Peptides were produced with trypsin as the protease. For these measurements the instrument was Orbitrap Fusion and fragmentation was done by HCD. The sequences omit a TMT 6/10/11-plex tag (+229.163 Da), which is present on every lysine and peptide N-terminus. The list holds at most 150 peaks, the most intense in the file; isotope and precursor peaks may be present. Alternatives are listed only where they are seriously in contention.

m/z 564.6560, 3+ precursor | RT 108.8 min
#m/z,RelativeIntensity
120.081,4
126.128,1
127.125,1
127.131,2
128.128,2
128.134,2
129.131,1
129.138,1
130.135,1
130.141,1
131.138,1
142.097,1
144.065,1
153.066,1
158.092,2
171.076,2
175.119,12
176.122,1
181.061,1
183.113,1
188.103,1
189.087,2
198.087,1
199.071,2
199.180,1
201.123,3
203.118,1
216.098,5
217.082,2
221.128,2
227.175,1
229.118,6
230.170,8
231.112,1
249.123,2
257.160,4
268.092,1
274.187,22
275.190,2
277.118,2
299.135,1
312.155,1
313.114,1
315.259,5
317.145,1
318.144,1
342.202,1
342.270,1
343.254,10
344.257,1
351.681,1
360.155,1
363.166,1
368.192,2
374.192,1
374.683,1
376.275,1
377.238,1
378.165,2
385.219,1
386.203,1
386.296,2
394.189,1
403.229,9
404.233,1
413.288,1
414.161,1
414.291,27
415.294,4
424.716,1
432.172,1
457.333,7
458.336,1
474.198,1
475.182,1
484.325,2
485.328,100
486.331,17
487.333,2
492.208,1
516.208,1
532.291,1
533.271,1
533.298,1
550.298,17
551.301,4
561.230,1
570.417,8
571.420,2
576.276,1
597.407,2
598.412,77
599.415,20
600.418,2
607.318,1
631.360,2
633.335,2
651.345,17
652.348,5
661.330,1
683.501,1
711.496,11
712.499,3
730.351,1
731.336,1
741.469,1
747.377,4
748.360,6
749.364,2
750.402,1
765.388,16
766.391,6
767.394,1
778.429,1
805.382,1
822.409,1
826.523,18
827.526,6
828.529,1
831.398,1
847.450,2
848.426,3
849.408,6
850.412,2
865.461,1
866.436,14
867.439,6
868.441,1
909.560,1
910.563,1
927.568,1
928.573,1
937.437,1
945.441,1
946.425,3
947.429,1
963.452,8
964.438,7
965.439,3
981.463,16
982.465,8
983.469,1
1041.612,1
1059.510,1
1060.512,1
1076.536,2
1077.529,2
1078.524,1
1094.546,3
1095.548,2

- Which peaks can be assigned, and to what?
  y1 175.119, y2 274.187, y3 403.229, y4 550.298, y5 651.345, y6 765.388, y7 866.436, y8 981.463, y9 1094.546, b1 343.254, b2 414.291, b3 485.328, b4 598.412, b5 711.496, b6 826.523, b7 927.568, b8 1041.612, y1-NH3 158.092, y2-NH3 257.160, y3-H2O 385.219, y3-NH3 386.203, y4-H2O 532.291, y4-NH3 533.271, y5-H2O 633.335, y6-H2O 747.377, y6-NH3 748.360, y6-H2O 2+ 374.192, y6-NH3 2+ 374.683, y7-H2O 848.426, y7-NH3 849.408, y7-H2O 2+ 424.716, y8-H2O 963.452, y8-NH3 964.438, y9-H2O 1076.536, b7-H2O 909.560, a1 315.259, a2 386.296, a3 457.333, a4 570.417, a5 683.501, TN-CO internal 188.103, DT-CO internal 189.087, TN-H2O internal 198.087, DT-H2O internal 199.071, IL-CO internal 199.180, LD-CO internal 201.123, TN internal 216.098, DT internal 217.082, TF-CO internal 221.128, IL internal 227.175, LD internal 229.118, TF-H2O internal 231.112, TF internal 249.123, FE internal 277.118, TNT-H2O internal 299.135, TNT internal 317.145, ILD internal 342.202, TFE-H2O internal 360.155, NTF internal 363.166, TFE internal 378.165, DTNT internal 432.172, NTFE internal 492.208, imm. F 120.081, tag ion 230.170, reporter 126.128, reporter 127.125, reporter 127.131, reporter 128.128, reporter 128.134, reporter 129.131, reporter 129.138, reporter 130.135, reporter 130.141, reporter 131.138, y1 iso1 176.122, y2 iso1 275.190, b1 iso1 344.257, y3 iso1 404.233, b2 iso1 415.294, a3 iso1 458.336, b3 iso1 486.331, b3 iso2 487.333, y4-H2O iso1 533.298, y4 iso1 551.301, a4 iso1 571.420, b4 iso1 599.415, b4 iso2 600.418, y5 iso1 652.348, b5 iso1 712.499, y6-NH3 iso1 749.364, y6 iso1 766.391, y6 iso2 767.394, b6 iso1 827.526, b6 iso2 828.529, y7-NH3 iso1 850.412, y7 iso1 867.439, y7 iso2 868.441, b7-H2O iso1 910.563, b7 iso1 928.573, y8-NH3 iso1 965.439, y8 iso1 982.465, y8 iso2 983.469, y9 iso1 1095.548

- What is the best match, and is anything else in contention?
  IAAILDTNTFEVR
Assignment confidence: 0.99
Next best: none close

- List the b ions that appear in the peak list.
  b1, b2, b3, b4, b5, b6, b7 and b8.